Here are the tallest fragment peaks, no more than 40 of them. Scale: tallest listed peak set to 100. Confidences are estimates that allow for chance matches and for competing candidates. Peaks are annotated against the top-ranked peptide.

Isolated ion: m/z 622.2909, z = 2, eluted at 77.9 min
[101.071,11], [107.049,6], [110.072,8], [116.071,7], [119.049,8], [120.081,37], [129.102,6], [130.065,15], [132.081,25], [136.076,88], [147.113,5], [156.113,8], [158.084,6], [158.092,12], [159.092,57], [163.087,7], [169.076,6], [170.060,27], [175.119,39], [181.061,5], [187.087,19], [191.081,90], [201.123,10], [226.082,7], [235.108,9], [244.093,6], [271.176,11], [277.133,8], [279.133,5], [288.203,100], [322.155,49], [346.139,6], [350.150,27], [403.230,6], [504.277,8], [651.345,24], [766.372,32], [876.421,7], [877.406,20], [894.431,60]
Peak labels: [(288.203, "y2"), (136.076, "imm Y"), (894.431, "y7"), (159.092, "imm W"), (322.155, "a2"), (175.119, "y1"), (120.081, "imm F"), (766.372, "y6"), (350.150, "b2"), (651.345, "y5"), (877.406, "y7-NH3"), (158.092, "y1-NH3"), (271.176, "y2-NH3"), (101.071, "imm Q"), (504.277, "y4"), (876.421, "y7-H2O"), (244.093, "internal-QD"), (403.230, "y3")]
ID: YWQDFTDLR
Probability correct: 98%
Mods: none
Monoisotopic mass: 1242.5669 Da
Intensity explained: 67%
Bonds covered: 7 of 8
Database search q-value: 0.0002
Species: Brugia malayi

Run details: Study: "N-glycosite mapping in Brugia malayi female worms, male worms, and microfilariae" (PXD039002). The material is from Brugia malayi. The sample: material: microfilariae; time: microfilariae; treatment: PNGase F deglycosylation in 18O water; extract: total tryptic peptides (no enrichment). Proteolysis was carried out with trypsin. The mass spectrometer used was Q Exactive, with HCD as the fragmentation method.